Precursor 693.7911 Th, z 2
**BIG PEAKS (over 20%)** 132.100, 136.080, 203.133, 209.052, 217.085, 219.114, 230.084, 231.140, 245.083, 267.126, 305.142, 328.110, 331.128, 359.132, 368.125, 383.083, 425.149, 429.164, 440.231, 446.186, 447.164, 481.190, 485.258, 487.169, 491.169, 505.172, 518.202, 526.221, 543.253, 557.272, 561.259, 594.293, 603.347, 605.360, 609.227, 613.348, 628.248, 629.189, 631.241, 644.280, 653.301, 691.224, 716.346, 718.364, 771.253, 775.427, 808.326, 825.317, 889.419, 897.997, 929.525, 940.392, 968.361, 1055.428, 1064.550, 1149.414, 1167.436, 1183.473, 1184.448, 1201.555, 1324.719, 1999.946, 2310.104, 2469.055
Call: TDETYCIDNEAL (99%)
Modifications: none | Theoretical neutral mass: 1385.5657 Da | Error: +1.4 ppm | Explained intensity: 24% | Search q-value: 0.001 | Order taken from the database: T1-D2, E3-T4, Y5-I7, D8-N9
Explained peaks: y1 132.100 | y2 203.133 | b2 217.085 | b3-H2O 328.110 | internal TYC 368.125 | b4-H2O 429.164 | b4 447.164 | y5-H2O 543.253 | y5 561.259 | b7-H2O 808.326 | y8 940.392 | b9 1055.428 | b10-NH3 1167.436 | b10 1184.448

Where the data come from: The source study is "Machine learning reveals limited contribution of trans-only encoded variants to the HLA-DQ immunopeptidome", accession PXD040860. In terms of species, the sample is from Homo sapiens. Sample details: run type: fraction series; strain: IHW09063; material: HLA-homozygous B lymphoblastoid cells; medium: RPMI with 15% fetal bovine serum and sodium pyruvate; extract: HLA-DQ-bound peptides (SPVL3 antibody affinity eluate); fraction: RP-HPLC fraction 21. The samples were not digested with a protease. Instrument used: TripleTOF 5600.